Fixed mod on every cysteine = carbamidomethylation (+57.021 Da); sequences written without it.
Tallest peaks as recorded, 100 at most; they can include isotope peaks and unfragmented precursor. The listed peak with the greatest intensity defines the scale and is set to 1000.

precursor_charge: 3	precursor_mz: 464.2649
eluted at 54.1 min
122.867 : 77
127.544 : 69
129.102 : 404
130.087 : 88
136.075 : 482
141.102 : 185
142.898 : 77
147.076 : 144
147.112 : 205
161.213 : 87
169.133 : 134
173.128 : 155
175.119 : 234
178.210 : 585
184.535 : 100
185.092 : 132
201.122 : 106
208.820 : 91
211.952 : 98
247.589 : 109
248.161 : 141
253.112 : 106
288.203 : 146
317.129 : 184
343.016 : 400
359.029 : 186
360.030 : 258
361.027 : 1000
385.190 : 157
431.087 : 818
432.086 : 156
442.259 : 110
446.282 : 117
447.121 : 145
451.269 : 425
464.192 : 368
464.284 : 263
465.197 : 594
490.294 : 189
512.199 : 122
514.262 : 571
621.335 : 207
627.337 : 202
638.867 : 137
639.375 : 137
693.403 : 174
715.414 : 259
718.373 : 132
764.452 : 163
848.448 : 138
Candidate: IREDIAK(gg)YLR
How sure: 99%
Other candidates: n/a
Modified residues: a diglycine remnant of ubiquitin on K7 | Molecular formula: C61H103N19O18 | Calculated mass: 1389.7728 Da | Share of listed intensity explained: 18% | Neutral mass: 1389.773 Da | Order not shown by the fragments: I1-D4, I5-A6
Assigned peaks: 514.262 is b4, 136.075 is immonium Y, 451.269 is y3, 175.119 is y1, 693.403 is y4, 288.203 is y2

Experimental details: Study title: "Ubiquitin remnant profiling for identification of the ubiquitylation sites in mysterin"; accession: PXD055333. The sample under study is from Homo sapiens. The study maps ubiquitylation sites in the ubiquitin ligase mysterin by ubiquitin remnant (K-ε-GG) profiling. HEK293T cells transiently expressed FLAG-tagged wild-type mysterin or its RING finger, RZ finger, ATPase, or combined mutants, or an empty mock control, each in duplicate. The sample: strain: HEK293T; material: cells; genotype: mysterin wild type overexpression; extract: K-ε-GG ubiquitin remnant peptide enrichment. Proteolysis was carried out with trypsin. Instrument and fragmentation method: Orbitrap Fusion Lumos, HCD.